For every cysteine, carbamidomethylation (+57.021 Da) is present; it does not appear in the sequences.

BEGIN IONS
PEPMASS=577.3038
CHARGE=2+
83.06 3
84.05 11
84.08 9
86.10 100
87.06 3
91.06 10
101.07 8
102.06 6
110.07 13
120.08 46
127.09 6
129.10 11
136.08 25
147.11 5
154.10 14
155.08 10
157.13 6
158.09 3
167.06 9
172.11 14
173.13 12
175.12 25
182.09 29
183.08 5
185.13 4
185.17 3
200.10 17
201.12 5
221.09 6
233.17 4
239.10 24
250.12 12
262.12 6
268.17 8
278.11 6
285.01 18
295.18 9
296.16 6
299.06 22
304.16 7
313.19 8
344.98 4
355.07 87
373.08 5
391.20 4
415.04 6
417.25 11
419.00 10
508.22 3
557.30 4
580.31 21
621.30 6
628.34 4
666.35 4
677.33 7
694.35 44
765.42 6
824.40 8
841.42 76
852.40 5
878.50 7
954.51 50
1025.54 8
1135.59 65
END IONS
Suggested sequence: QAIFNYLER, probability 99%
Molecular formula: C53H80N14O15; Calculated mass: 1152.5928 Da; Precursor mass error: +0.3 ppm; Intensity explained: 59%; Bonds covered: 8 of 8; Order not fixed by the main ion series: none
Peak labels: 175.12 [y1]; 304.16 [y2]; 417.25 [y3]; 580.31 [y4]; 694.35 [y5]; 841.42 [y6]; 954.51 [y7]; 1025.54 [y8]; 200.10 [b2]; 313.19 [b3]; 158.09 [y1-17]; 677.33 [y5-17]; 824.40 [y6-17]; 182.09 [b2-18]; 183.08 [b2-17]; 295.18 [b3-18]; 296.16 [b3-17]; 101.07 [a1]; 172.11 [a2]; 157.13 [internal AI-28]; 185.13 [internal AI]; 250.12 [internal NY-28]; 262.12 [internal FN]; 278.11 [internal NY]; 391.20 [internal NYL]; 84.05 [E-18 immonium]; 86.10 [L/I immonium]; 87.06 [N immonium]; 102.06 [E immonium]; 120.08 [F immonium]; 136.08 [Y immonium]

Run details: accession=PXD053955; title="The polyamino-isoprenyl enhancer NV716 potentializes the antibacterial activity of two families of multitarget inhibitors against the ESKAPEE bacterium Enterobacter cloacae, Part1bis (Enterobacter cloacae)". The sample was prepared from Enterobacter cloacae. Conditions of this sample: strain: ATCC 23355; material: cell lysate; extract: streptavidin enrichment of click-labelled proteins. The proteins had been digested by trypsin. Instrument used: Q Exactive Plus. Where isotope peaks gave a fragment's charge, it was converted to its singly charged m/z.